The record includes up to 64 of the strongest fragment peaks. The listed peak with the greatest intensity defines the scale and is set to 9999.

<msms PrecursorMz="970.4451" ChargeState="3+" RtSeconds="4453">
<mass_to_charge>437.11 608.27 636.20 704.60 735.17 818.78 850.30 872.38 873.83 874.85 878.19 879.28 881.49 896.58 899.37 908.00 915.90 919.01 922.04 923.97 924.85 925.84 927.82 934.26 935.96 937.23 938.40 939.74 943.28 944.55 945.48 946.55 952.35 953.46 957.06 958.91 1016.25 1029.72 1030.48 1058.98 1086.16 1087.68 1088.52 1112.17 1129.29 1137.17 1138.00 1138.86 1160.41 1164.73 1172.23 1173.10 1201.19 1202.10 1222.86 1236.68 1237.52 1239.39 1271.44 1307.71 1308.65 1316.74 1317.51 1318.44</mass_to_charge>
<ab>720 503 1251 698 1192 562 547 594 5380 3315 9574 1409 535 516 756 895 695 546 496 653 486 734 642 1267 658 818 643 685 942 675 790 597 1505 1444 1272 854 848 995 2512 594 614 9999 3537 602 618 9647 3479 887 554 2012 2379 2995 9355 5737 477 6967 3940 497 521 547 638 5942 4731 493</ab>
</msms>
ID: YLC[Carbamidomethyl]AGAVDFYNNLENFNVDKEAGER as its M+1 isotope
Certainty: 85%
Backbone bonds with an ion: 8 of 24 | Precursor neutral mass: 2908.313 Da (M+1 peak) | Order not fixed by the main ion series: Y1-L2, G5-A6, F9-Y10, N11-N15, F16-R25
Annotated peaks: 1087.68 = y18++; 1137.17 = y19++; 878.19 = y23+++; 1201.19 = y21++; 1236.68 = y22++; 1316.74 = y23++; 1030.48 = y17++; 1164.73 = y10; 636.20 = b6; 735.17 = b7; 937.23 = b16-H2O++; 437.11 = b3; 1160.41 = b10; 850.30 = b8

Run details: Cleavage enzyme: trypsin. Acquired with CID fragmentation. Fragment tolerance: 0.5 m/z.